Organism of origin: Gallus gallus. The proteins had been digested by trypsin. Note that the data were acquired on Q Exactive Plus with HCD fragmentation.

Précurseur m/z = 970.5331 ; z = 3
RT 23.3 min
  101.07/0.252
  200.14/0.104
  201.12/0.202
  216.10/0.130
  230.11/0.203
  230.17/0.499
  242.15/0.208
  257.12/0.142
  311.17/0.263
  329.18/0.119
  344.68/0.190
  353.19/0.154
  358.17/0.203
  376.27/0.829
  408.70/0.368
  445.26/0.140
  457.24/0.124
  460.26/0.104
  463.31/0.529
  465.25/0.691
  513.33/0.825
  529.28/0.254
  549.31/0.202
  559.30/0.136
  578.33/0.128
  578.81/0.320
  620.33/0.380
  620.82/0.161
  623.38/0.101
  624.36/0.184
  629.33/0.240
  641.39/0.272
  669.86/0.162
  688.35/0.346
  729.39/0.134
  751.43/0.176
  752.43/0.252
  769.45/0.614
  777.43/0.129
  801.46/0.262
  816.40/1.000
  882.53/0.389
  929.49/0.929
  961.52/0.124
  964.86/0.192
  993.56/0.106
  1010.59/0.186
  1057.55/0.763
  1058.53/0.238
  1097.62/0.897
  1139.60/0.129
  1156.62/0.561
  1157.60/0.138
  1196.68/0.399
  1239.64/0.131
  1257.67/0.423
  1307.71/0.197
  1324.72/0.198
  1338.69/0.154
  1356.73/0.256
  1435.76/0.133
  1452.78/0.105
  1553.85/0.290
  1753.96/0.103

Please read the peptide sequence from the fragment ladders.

Charge 3+ and m/z 970.5331 put the neutral mass of the precursor at 2908.577 Da.

y ladder, read from the C-terminal end, beginning with water plus a proton (19.018):
y1 376.27: +357.25 = K(+229.16)
y2 513.33: +137.06 = H
y3 641.39: +128.06 = Q
y4 769.45: +128.06 = Q
y5 882.53: +113.08 = L/I
y6 1010.59: +128.06 = Q
y7 1097.62: +87.03 = S
y8 1196.68: +99.06 = V
y? 1553.85: +357.17 = residues left unassigned
y? 1753.96: +200.11 = a gap consistent with L/I + S, or T + V
Remainder from the last y ion to MH+: 1155.62 = residues left unassigned

b series, N-terminal residue first, counted from a proton (1.007):
b2 445.26: +444.25 = a gap consistent with N + T, or Q + S, after taking off the terminal +229.16
b3 559.30: +114.04 = N
b4 688.35: +129.05 = E
b5 816.40: +128.05 = Q
b6 929.49: +113.09 = L/I
b7 1057.55: +128.06 = Q
b8 1156.62: +99.07 = V
b9 1257.67: +101.05 = T
b10 1356.73: +99.06 = V

Partial sequence: <gap 444.25>NEQLQVTV<gap 357.17>VSQLQQHK(tmt). L is written for L/I.

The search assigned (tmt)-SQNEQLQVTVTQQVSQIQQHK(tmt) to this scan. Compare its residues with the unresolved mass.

Gap 444.25 -> (tmt)-SQ (444.254)
Gap 357.17 -> TQQ (357.165)
Peptide mass: 2908.577 Da (calculated).

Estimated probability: 0.99
Annotated peaks:
101.07 immonium Q
201.12 internal VT
216.10 internal SQ
230.11 internal TQ
230.17 intact tag
242.15 internal QL
257.12 internal QQ
311.17 internal QVT-H2O
329.18 internal QVT
358.17 internal TQQ
376.27 y1+
445.26 b2+
457.24 internal VTQQ
513.33 y2+
549.31 y7++
559.30 b3+
623.38 y3-H2O+
624.36 y3-NH3+
641.39 y3+
688.35 b4+
752.43 y4-NH3+
769.45 y4+
777.43 y11++
816.40 b5+
882.53 y5+
929.49 b6+
964.86 p-NH3+++
993.56 y6-NH3+
1010.59 y6+
1057.55 b7+
1097.62 y7+
1139.60 b8-NH3+
1156.62 b8+
1196.68 y8+
1239.64 b9-H2O+
1257.67 b9+
1307.71 y9-NH3+
1356.73 b10+
1553.85 y11+
1753.96 y13+